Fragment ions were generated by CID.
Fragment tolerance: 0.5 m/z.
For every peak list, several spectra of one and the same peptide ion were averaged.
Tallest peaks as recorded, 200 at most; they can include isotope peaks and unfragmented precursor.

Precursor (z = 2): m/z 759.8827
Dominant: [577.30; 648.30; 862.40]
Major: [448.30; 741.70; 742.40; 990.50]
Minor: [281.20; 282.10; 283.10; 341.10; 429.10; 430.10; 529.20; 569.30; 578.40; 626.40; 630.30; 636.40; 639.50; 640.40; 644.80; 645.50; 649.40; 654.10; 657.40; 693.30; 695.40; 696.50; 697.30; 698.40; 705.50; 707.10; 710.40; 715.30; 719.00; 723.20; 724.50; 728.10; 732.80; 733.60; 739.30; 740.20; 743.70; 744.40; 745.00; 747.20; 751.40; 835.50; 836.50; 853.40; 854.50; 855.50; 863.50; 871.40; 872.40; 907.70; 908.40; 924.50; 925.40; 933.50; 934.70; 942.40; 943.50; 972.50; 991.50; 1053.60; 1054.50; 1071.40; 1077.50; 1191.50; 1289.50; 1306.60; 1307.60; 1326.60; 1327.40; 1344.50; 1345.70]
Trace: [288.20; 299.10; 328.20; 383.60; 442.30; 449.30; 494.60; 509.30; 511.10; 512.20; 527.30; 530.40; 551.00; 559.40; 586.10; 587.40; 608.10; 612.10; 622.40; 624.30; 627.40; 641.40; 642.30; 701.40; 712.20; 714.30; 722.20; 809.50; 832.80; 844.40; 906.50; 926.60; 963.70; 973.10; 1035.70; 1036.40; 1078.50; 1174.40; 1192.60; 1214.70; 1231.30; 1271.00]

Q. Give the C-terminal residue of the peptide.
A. Residue: arginine (R).

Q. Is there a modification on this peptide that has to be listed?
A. Yes, the peptide bears carbamidomethylation on C12.

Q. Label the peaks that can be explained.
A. y2 at 288.20, b3 at 328.20, b4 at 442.30, y3 at 448.30, y3 iso1 at 449.30, b5 at 529.20, b6-NH3 at 569.30, y4 at 577.30, y4 iso1 at 578.40, y5-H2O at 630.30, y12-H2O++ at 644.80, y5 at 648.30, y5 iso1 at 649.40, b7 at 657.40, y6-NH3 at 744.40, y7-H2O at 844.40, b9-H2O at 853.40, b9-NH3 at 854.50, b9-NH3 iso1 at 855.50, y7 at 862.40, y7 iso1 at 863.50, b9 at 871.40, b9 iso1 at 872.40, b10-H2O at 924.50, y8 at 933.50, b10 at 942.40, b10 iso1 at 943.50, y9-H2O at 972.50, y9 at 990.50, y9 iso1 at 991.50, b11 at 1071.40, y10 at 1077.50, y10 iso1 at 1078.50, y11 at 1191.50, y11 iso1 at 1192.60, y12 at 1306.60, y12 iso1 at 1307.60, b13-H2O at 1326.60, b13 at 1344.50, b13 iso1 at 1345.70

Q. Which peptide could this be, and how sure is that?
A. {"VIDNSGATLAEC(+57.02)IR": "high, 99%"}